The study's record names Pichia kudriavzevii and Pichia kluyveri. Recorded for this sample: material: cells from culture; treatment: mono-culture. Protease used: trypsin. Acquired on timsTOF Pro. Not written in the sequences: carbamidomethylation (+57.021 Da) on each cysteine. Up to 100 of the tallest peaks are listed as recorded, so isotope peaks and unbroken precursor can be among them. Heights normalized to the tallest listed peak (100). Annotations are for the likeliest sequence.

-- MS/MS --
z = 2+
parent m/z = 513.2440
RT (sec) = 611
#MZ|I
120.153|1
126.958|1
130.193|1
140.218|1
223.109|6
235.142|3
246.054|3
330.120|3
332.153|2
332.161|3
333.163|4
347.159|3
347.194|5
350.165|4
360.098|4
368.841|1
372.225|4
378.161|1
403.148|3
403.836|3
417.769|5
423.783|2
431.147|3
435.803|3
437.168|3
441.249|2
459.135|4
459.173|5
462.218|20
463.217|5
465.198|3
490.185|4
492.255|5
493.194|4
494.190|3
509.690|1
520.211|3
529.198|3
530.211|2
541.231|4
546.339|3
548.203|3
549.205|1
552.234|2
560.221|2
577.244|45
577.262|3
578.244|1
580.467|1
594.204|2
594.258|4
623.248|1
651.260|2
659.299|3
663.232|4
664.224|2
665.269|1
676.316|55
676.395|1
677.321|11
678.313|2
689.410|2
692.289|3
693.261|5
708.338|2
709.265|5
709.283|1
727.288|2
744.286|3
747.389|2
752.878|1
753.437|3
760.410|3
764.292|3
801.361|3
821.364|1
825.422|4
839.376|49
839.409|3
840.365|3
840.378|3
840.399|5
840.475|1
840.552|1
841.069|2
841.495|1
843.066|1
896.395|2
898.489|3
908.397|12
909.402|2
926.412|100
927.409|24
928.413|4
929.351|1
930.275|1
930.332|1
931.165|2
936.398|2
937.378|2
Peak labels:
y3 +EAK 347.19
y4 +D 462.22
y5 +D 577.24
y6 +V 676.32
y7 +Y 839.38
y8 +S 926.41
b3 +VSY 350.17
y5-17 560.22
y6-17 659.30
y7-18 821.36
y8-18 908.40
b3-18 332.16
internal VDDE 459.17
internal SYVD 465.20
internal YVDD 493.19
y4 isotope 463.22
y5 isotope 578.24
y6 isotope 677.32
y7 isotope 840.38
y8-18 isotope 909.40
y8 isotope 927.41
y8 2nd isotope 928.41
Match: VSYVDDEAK [99%]
PTMs: none
Molecular formula: C44H68N10O18
Error: +2.1 ppm
Explained intensity: 66%
Backbone bonds with an ion: 6 of 8
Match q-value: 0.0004
Protein: Transaldolase (DAPK24_023870, A0AAV5R3E3)
Location: 276-284
Observed mass: 1024.473 Da